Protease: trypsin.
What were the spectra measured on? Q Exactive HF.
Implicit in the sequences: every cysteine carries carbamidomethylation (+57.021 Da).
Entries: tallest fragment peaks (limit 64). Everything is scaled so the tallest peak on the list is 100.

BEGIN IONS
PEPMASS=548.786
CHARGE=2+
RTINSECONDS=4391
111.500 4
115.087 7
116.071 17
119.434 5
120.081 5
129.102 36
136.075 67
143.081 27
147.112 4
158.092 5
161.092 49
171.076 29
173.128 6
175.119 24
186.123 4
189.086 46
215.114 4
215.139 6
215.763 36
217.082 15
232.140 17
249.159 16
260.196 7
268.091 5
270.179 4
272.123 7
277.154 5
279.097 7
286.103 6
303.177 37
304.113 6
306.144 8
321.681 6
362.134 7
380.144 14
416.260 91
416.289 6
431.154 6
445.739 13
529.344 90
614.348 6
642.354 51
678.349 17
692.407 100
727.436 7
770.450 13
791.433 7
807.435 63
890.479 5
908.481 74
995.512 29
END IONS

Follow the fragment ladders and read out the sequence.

With m/z 548.786 and charge 2+, the precursor has a neutral mass of 1095.557 Da.

y series, reading in from the C-terminus, initial value water plus a proton (19.018):
y1 175.119: +156.101 = R
y2 232.140: +57.021 = G
y3 303.177: +71.037 = A
y4 416.260: +113.083 = L/I
y5 529.344: +113.084 = L/I
y6 692.407: +163.063 = Y
y7 807.435: +115.028 = D
y8 908.481: +101.046 = T
y9 995.512: +87.031 = S
End of the y ladder to MH+: 101.05 = T

The peptide that matches is TSTDYLLAGR, with a calculated mass of 1095.556 Da. Caveat: nothing in these steps tells L from I.

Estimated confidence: 0.99
Interpreted peaks: 175.119 y1, 232.140 y2, 303.177 y3, 416.260 y4, 529.344 y5, 692.407 y6, 807.435 y7, 908.481 y8, 995.512 y9, 189.086 b2, 158.092 y1-NH3, 215.114 y2-NH3, 890.479 y8-H2O, 445.739 y8-H2O++, 171.076 b2-H2O, 272.123 b3-H2O, 161.092 a2, 217.082 int. TD, 249.159 int. YL-CO, 277.154 int. YL, 279.097 int. DY, 286.103 int. STD-H2O, 304.113 int. STD, 362.134 int. TDY-H2O, 380.144 int. TDY, 136.075 Imm-Y